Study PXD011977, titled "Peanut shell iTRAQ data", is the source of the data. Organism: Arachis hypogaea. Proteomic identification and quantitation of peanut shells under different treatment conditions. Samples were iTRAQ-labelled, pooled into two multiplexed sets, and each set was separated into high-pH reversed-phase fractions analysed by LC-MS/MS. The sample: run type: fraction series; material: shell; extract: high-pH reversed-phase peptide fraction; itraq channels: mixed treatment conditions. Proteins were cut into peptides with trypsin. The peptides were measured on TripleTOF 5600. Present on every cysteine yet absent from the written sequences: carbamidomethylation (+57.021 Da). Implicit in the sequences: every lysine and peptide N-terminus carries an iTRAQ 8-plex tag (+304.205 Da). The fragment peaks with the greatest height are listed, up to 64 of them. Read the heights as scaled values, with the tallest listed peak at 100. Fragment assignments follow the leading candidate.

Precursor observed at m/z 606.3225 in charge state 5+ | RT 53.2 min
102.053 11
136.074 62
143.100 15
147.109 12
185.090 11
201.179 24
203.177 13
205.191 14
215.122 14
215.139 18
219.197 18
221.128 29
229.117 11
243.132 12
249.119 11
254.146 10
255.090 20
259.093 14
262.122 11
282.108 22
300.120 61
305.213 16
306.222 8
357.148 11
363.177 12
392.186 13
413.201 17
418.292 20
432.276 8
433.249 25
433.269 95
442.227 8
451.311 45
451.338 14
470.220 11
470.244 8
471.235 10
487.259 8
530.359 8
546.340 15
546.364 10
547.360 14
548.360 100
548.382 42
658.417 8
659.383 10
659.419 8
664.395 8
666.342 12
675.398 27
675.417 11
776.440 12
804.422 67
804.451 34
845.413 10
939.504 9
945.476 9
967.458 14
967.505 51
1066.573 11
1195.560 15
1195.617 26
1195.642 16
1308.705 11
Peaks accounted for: 451.31 is y1 +K, 433.27 is b1 +Q, 546.36 is b2 +L, 675.40 is b3 +E, 804.45 is b4 +E, 967.51 is b5 +Y, 1066.57 is b6 +V, 1195.62 is b7 +E, 1308.71 is b8 +I, 530.36 is y2-H2O, 658.42 is y3-H2O, 939.50 is a5, 282.11 is int. PSD-H2O, 300.12 is int. PSD, 413.20 is int. IPSD, 136.07 is Y immonium, 305.21 is tag ion
Potential peptides: {"QLEEYVEIPSDIGITFNVQPK": "90%"}
PTMs: only the fixed ones; Elemental formula: C124[13C]14H219N31[15N]2O42; Calculated monoisotopic mass: 3026.6426 Da; Mass error: -21.9 ppm; Intensity explained: 39%; Order not fixed by the main ion series: P9-P20